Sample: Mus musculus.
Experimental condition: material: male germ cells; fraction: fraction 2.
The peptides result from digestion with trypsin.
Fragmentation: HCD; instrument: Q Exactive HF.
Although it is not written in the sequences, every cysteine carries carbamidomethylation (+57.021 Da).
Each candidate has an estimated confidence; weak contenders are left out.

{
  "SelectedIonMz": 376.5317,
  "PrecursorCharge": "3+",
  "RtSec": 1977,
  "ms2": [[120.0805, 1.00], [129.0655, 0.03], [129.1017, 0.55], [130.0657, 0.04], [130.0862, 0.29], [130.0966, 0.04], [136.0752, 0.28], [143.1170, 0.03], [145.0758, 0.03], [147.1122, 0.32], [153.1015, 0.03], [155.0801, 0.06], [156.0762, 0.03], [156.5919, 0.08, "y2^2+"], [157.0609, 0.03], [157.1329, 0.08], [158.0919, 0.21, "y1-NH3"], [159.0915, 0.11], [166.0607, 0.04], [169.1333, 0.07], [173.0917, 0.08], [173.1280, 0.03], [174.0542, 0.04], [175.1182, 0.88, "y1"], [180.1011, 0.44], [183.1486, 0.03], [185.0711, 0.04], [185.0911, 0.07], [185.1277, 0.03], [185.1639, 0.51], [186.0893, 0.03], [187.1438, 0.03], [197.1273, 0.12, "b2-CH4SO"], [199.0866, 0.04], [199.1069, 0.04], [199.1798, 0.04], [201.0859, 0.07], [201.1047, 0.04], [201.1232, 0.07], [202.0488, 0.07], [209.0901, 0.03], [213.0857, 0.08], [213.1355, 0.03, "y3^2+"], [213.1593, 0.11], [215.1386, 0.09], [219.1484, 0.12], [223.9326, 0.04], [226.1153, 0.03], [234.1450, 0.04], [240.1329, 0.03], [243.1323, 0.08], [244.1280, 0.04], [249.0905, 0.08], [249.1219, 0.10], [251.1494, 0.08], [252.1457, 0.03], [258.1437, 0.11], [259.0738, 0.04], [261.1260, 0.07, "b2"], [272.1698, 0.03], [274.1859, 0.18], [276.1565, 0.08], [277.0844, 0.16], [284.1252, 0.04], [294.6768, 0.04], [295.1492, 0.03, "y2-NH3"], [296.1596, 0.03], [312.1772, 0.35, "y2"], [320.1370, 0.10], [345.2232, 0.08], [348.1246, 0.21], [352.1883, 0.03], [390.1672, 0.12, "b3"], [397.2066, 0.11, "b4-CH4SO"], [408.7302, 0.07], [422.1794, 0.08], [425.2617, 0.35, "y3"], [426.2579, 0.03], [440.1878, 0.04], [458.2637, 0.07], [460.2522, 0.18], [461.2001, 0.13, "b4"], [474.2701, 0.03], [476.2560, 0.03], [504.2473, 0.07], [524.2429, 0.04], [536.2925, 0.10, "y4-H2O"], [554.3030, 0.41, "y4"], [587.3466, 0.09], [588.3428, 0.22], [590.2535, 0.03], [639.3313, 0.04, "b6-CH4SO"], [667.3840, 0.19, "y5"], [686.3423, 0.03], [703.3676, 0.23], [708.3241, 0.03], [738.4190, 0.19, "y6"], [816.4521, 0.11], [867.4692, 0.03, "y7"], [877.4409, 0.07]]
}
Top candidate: IM(ox)EAIELHR (confidence 99%)
PTMs: oxidation on M2 | Elemental formula: C48H82N14O15S | Calculated monoisotopic mass: 1126.5805 Da | Precursor mass error: -6.4 ppm | Cleavages seen: 7 of 8 | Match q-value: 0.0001 | Protein match: WD repeat-containing protein 3 (Wdr3, Q8BHB4) | Protein positions: 759-767 | Protein's organism: Mus musculus | Neutral mass: 1126.573 Da
Further peaks fit a co-eluting peptide: VIVLDKGEVR (3+), giving 213.1593 (b2), 274.1859 (y2), 460.2522 (y4), 588.3428 (y5), 703.3676 (y6), 816.4521 (y7)